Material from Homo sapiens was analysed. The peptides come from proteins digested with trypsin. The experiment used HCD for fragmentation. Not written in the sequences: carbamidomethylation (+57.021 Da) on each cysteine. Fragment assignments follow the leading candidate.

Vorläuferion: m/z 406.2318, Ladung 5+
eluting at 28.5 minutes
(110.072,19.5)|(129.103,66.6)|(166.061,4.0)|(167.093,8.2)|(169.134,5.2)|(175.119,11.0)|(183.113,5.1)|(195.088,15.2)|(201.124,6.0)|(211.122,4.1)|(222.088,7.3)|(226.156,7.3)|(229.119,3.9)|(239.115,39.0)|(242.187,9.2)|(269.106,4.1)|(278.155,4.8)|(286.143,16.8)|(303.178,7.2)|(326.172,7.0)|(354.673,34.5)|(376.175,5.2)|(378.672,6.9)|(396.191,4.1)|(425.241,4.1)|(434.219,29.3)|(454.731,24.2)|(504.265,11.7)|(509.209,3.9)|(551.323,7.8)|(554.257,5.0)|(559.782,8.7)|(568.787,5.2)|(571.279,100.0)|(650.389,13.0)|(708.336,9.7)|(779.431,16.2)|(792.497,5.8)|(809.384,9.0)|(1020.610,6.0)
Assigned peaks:
- 175.119: y1+ +R
- 303.178: y2+ +Q
- 434.219: y3+ +M
- 571.279: y4+ +H
- 286.143: y4++
- 708.336: y5+ +H
- 354.673: y5++
- 809.384: y6+ +T
- 454.731: y7++ +V
- 504.265: y8++ +V
- 568.787: y9++ +Q(deam)
- 242.187: b2+ +IK
- 792.497: b7+
- 1020.610: b9+ +VQ(deam)
- 554.257: y4-NH3+
- 396.191: y6-H2O++
- 559.782: y9-H2O++
- 183.113: internal VT-H2O
- 201.124: internal VT
- 226.156: internal KP
- 229.119: internal VE
- 239.115: internal TH
- 269.106: internal HM
- 326.172: internal PVE
- 376.175: internal THH
- 425.241: internal PVEV
- 551.323: internal PKPVE
- 650.389: internal PKPVEV
- 110.072: immonium H
Sequence: IKPKPVEVQ(deam)VVTHHMQR
Estimated confidence: almost certain, 98%
Other possibilities: none
Calculated mass: 2026.1146 Da
Cleavages seen: 11 of 16
Source protein: Actin-related protein 3B (ACTR3B, Q9P1U1)
Location: 358-374
Taxon: Homo sapiens
Measured neutral mass: 2026.123 Da